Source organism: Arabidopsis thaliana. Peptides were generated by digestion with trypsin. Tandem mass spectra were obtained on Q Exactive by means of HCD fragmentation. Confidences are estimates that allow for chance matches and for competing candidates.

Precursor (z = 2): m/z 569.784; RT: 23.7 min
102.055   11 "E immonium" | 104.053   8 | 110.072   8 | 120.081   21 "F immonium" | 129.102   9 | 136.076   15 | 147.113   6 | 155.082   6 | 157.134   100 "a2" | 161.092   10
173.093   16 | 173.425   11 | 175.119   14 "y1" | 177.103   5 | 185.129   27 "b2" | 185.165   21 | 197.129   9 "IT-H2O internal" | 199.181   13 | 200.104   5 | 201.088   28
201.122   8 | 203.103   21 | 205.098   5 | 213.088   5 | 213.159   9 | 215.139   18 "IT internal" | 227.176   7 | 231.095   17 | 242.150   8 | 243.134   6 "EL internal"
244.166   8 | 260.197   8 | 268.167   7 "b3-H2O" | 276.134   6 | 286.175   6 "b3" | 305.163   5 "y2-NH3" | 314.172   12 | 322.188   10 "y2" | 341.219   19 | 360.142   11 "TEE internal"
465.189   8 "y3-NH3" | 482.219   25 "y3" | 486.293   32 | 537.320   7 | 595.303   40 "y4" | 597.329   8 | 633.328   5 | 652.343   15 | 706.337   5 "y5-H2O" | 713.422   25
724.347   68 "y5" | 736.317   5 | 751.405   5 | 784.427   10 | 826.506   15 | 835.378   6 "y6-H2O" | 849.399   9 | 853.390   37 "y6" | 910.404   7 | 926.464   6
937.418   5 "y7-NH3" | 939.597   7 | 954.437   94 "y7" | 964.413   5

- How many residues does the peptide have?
  The peptide has 9 residues.

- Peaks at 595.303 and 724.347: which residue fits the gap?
  Here the gap is 129.044, a match for glutamate (E) with its residue mass of 129.043.

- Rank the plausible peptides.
  AITEELC[+57.0215]FR
Reliability: 99%

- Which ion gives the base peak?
  The m/z 157.134 peak is a2, meaning the first 2 residues (AI), charge 1+, minus CO.